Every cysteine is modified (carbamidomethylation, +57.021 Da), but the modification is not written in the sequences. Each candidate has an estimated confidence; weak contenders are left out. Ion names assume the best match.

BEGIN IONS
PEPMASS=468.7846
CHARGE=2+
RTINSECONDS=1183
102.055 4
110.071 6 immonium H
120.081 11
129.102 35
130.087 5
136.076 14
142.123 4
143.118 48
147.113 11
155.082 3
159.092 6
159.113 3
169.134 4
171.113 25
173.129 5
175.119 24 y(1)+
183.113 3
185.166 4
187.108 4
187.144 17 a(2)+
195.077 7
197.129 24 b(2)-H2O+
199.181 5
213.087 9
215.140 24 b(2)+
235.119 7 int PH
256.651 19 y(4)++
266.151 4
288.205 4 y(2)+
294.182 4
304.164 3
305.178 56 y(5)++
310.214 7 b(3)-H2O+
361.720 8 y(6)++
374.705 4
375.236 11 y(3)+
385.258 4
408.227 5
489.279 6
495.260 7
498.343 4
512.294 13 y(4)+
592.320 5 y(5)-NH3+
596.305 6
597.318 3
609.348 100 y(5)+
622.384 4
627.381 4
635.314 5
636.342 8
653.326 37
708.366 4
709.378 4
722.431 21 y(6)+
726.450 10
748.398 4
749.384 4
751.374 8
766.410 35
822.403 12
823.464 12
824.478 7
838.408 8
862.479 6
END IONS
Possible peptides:
* LTLPHSIR, 99%
Modifications: none
Molecular formula: C42H73N13O11
Theoretical neutral mass: 935.5553 Da
Share of listed intensity explained: 44%
Bond coverage: 6 of 7
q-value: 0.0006
Protein: Ribosomal L1 domain-containing protein 1 (RSL1D1, O76021)
Position in protein: 82-89

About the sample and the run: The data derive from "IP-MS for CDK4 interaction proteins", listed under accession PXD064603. Taxonomy: Homo sapiens. Sample details: strain: HEK-293T; material: cells; genotype: Flag empty vector; treatment: anti-Flag immunoprecipitation; time: 48 h after transfection; extract: Flag M2-agarose pull-down, SDS-PAGE. The sample was digested using trypsin. MS instrument: Orbitrap Fusion Lumos | fragmentation: HCD.